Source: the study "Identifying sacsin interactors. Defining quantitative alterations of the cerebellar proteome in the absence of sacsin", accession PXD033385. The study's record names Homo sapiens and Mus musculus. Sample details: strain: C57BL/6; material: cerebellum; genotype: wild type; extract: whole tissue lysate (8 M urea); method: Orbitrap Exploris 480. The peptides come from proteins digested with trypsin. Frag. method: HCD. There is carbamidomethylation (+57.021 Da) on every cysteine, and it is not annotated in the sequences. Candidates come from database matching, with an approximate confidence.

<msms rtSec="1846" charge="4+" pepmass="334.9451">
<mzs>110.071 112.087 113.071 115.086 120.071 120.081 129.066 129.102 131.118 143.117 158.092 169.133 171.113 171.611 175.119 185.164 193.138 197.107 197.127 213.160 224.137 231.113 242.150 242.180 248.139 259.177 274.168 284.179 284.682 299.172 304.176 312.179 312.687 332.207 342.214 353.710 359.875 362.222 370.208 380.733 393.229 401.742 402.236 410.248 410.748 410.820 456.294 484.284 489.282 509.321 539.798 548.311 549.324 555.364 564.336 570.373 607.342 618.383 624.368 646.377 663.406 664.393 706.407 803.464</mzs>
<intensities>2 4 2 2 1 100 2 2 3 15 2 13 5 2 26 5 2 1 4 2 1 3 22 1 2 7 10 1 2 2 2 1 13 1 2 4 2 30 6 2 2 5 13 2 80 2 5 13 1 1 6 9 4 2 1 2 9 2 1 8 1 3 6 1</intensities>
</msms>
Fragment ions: 175.119 is y1 +R, 312.179 is y2 +H, 284.179 is y4²⁺ +RV, 624.368 is y5 +G, 312.687 is y5²⁺, 362.222 is y6²⁺ +V, 410.748 is y7²⁺ +P, 274.168 is y7³⁺, 484.284 is y8²⁺ +F, 548.311 is y9²⁺ +Q, 129.066 is b2 +AG, 242.150 is b3 +L, 370.208 is b4 +Q, 158.092 is y1-NH3, 607.342 is y5-NH3, 304.176 is y5-NH3²⁺, 706.407 is y6-NH3, 353.710 is y6-NH3²⁺, 803.464 is y7-NH3, 402.236 is y7-NH3²⁺, 539.798 is y9-NH3²⁺, 224.137 is b3-H2O, 342.214 is a4, 143.117 is internal-GL-CO, 169.133 is internal-PV-CO, 171.113 is internal-GL, 197.127 is internal-PV, 299.172 is internal-GLQ, 410.248 is internal-PVGR, 509.321 is internal-PVGRV, 646.377 is internal-PVGRVH, 110.071 is imm(H), 112.087 is imm(R-NH3), 120.081 is imm(F)
Rank 1: AGLQFPVGRVHR
Estimated confidence: confident, 99%
Mods: none; Theoretical neutral mass: 1335.7524 Da; Error: -0.8 ppm; Matched intensity: 85%; Bonds covered: 9 of 11